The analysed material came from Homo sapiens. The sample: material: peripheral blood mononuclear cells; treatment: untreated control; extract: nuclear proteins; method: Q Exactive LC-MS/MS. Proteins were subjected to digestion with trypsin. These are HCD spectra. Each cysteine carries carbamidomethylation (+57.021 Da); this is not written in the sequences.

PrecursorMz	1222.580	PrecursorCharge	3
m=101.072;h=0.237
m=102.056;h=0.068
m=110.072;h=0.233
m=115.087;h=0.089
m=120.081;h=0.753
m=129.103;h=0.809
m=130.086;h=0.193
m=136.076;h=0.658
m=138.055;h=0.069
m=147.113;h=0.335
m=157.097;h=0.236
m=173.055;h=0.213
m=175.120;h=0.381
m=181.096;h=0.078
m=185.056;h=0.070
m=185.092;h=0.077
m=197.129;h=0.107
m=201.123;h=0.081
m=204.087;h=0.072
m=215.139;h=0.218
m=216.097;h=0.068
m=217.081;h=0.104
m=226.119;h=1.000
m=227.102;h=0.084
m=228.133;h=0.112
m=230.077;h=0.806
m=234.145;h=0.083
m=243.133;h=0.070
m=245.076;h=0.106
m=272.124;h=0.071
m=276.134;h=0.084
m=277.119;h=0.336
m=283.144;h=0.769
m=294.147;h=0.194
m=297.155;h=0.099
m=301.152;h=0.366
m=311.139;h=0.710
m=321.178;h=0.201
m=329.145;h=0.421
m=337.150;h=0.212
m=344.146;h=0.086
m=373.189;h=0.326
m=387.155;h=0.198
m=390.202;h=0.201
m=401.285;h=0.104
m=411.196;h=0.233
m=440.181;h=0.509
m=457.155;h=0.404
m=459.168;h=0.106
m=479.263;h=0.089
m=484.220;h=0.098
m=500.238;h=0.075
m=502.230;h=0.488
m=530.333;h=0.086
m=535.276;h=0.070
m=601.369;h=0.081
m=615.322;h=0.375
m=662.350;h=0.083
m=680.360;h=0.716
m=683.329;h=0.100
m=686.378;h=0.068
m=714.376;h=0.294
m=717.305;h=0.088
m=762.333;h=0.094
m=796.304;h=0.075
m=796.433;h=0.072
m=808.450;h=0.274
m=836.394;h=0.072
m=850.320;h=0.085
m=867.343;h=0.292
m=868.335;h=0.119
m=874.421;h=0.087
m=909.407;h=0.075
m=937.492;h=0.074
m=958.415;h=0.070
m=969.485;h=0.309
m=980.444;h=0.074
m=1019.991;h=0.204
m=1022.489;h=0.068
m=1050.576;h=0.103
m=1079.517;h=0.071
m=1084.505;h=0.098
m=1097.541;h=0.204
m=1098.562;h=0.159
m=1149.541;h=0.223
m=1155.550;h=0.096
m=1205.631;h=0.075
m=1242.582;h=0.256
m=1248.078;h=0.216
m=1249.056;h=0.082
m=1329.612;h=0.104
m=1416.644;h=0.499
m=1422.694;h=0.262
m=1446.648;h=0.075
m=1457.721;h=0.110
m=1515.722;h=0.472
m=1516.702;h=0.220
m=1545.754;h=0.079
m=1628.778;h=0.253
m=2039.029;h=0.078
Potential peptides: {"DGGVQPQFEIVPEDDPQNAIVSSSADACHAELLR picked at isotope +1": 0.90}
Elemental formula: C155H242N44O57S | Calculated mass: 3663.7111 Da | Backbone bonds with an ion: 18 of 33 | Taxon: Homo sapiens | Residues the ladder does not order: D1-G2, Q5-E9, I10-V11, P12-D15, P16-A19, A27-H29
Fragment ions: y1+ 175.120; y3+ 401.285; y4+ 530.333; y5+ 601.369; y8+ 969.485; y9+ 1084.505; y10+ 1155.550; y11+ 1242.582; y12+ 1329.612; y13+ 1416.644; y14+ 1515.722; y15+ 1628.778; y19+ 2039.029; y19++ 1019.991; y23++ 1248.078; b2+ 173.055; b3+ 230.077; b4+ 329.145; b9+ 958.415; b4-H2O+ 311.139; b5-NH3+ 440.181; internal-FEI 390.202; internal-PQNA 411.196; internal-PEDD 457.155; internal-PQFE 502.230; internal-PQFEIV 714.376; immonium Q 101.072; immonium E 102.056; immonium H 110.072; immonium F 120.081